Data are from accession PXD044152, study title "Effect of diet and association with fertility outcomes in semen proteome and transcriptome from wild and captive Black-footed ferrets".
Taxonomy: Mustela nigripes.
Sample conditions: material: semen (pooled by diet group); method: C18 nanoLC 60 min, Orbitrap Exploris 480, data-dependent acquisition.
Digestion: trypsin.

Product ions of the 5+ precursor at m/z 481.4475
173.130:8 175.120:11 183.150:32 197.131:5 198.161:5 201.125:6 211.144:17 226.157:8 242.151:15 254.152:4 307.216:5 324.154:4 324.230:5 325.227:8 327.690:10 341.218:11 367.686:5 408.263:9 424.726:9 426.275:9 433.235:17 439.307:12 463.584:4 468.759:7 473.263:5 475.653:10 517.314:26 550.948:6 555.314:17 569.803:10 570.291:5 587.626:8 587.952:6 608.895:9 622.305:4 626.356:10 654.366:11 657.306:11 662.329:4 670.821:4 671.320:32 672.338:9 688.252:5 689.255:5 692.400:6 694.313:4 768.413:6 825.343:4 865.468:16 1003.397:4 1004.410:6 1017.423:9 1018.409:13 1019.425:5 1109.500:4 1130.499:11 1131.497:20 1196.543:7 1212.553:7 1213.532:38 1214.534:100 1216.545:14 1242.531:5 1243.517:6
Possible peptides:
* KPVTEAQTC[+57.0215]HLAMAPNHGVVSR (confidence 99%)
Mass error: +2.7 ppm; Bond coverage: 13 of 21; Source protein: Lactotransferrin (LTF, M3YUR9)
Annotated peaks:
175.120  y1
517.314  y5
654.366  y6
327.690  y6²⁺
768.413  y7
865.468  y8
433.235  y8²⁺
468.759  y9²⁺
569.803  y11²⁺
463.584  y13³⁺
226.157  b2
325.227  b3
426.275  b4
555.314  b5
626.356  b6
424.726  y8-NH3²⁺
307.216  b3-H2O
408.263  b4-H2O
198.161  a2